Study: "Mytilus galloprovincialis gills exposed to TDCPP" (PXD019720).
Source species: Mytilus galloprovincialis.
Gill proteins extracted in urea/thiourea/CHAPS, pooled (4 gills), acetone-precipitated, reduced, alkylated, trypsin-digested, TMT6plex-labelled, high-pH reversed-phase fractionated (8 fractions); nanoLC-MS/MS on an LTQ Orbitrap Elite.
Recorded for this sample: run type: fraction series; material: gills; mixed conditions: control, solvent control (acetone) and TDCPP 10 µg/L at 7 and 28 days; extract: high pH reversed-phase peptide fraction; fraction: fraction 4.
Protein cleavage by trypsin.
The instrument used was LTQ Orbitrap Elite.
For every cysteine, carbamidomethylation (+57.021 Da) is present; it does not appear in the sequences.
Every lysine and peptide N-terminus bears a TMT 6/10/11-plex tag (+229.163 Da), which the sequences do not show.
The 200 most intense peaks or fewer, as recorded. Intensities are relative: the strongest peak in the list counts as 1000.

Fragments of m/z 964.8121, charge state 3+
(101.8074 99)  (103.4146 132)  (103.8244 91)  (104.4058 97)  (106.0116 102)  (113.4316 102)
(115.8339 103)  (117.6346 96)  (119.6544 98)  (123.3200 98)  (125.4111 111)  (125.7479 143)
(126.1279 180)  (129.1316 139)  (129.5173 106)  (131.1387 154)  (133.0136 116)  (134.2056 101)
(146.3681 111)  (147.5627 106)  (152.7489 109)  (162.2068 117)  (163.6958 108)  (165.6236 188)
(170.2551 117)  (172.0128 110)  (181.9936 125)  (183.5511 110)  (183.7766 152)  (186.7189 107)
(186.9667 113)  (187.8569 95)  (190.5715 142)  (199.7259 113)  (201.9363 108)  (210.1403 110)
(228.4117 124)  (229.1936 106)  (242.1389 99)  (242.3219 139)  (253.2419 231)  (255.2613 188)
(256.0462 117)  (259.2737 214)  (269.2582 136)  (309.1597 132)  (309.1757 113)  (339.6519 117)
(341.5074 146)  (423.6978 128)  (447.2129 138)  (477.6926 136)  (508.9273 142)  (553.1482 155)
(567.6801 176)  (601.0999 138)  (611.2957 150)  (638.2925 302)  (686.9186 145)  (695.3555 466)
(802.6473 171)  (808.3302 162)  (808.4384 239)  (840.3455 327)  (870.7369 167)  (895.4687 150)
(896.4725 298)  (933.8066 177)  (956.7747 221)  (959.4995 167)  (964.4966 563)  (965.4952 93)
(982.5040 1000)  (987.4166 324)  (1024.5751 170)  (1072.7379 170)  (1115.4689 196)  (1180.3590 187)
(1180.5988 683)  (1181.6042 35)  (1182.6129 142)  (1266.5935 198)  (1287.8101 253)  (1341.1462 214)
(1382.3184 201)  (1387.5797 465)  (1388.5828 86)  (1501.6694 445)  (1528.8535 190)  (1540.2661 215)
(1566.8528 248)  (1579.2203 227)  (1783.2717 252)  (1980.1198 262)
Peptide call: YSGGTLSSPTLVINSAQFSDEGNYR - 0.90
Modifications: only the fixed ones | Formula: C123[13C]4H195N32[15N]O44 | Measured neutral mass: 2891.414 Da
What each peak is: 126.1279 -> reporter, 129.1316 -> reporter, 131.1387 -> reporter, 638.2925 -> y5, 695.3555 -> b5, 808.4384 -> b6, 840.3455 -> y7, 895.4687 -> b7, 982.5040 -> b8, 987.4166 -> y8, 1115.4689 -> y9, 1180.5988 -> b10, 1181.6042 -> b10 13C, 1387.5797 -> y12, 1388.5828 -> y12 13C